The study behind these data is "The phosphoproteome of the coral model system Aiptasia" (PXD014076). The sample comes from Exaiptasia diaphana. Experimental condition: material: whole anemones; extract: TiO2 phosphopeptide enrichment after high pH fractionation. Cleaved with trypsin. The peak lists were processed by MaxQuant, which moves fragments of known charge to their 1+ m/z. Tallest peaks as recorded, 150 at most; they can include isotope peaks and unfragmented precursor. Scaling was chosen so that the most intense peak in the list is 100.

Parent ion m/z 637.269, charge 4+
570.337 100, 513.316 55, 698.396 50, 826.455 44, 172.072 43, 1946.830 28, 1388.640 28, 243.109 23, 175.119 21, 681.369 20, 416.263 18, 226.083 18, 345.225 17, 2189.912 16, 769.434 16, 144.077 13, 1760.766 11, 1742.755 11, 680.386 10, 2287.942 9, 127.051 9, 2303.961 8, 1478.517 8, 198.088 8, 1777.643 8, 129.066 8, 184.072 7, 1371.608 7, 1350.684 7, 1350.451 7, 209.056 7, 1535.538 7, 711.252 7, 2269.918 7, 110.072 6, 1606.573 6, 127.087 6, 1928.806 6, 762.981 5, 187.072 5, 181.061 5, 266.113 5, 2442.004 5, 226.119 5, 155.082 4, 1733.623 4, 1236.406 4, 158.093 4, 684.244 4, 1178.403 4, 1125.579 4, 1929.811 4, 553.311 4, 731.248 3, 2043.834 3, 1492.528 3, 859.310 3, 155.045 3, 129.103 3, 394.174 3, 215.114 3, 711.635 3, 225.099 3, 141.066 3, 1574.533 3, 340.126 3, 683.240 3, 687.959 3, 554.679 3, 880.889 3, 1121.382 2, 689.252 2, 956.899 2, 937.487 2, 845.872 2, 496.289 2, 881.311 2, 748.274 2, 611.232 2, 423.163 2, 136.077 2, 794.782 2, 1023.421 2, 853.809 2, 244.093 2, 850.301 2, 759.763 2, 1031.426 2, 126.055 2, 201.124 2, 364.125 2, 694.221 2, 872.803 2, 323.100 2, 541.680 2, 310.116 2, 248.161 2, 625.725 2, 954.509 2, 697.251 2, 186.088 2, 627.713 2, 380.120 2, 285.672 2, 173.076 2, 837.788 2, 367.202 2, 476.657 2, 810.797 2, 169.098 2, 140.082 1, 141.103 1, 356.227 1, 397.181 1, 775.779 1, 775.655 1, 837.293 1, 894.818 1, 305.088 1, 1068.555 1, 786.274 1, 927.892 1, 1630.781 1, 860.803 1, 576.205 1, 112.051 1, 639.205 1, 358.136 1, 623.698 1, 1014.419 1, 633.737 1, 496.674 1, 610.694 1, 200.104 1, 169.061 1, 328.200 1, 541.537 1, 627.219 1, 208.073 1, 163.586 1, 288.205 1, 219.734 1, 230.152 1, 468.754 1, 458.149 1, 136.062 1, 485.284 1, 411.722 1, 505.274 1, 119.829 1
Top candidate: NGANGADGEAGEDGPAGNQGAQGPAGLR + a calcium ion in place of two protons (+37.947 Da) (site open) - 90%
Fragment ions: 570.337: y6 | 513.316: y5 | 698.396: y7 | 826.455: y9 | 172.072: b2 | 1946.830: y21 | 243.109: b3 | 175.119: y1 | 681.369: y7-17 | 416.263: y4 | 226.083: b3-17 | 345.225: y3 | 2189.912: y24 | 769.434: y8 | 144.077: a2 | 1760.766: y19 | 1742.755: y19-18 | 2303.961: y25 | 1478.517: b17 | 1777.643: b20 | 129.066: internal GA | 1350.684: y15 | 1350.451: b15 | 127.087: internal GP-28 | 1928.806: y21-18 | 187.072: internal AD | 226.119: internal GPA | 155.082: internal GP | 158.093: y1-17 | 1125.579: y12 | 1929.811: y21-18 M+1 | 553.311: y6-17 | 2043.834: y22-18 | 155.045: b2-17 | 215.114: a3 | 225.099: b3-18 | 1574.533: b18-18 | 340.126: b4-17 | 880.889: y19^2 | 937.487: y10-17 | 496.289: y5-17 | 244.093: internal GAD | 1031.426: y22^2 | 954.509: y10 | 186.088: internal AN | 285.672: y6^2 | 173.076: b2 M+1 | 169.098: internal PA | 141.103: internal PA-28 | 1068.555: y11 | 358.136: internal NGAD | 200.104: internal AQ | 328.200: y3-17 | 288.205: y2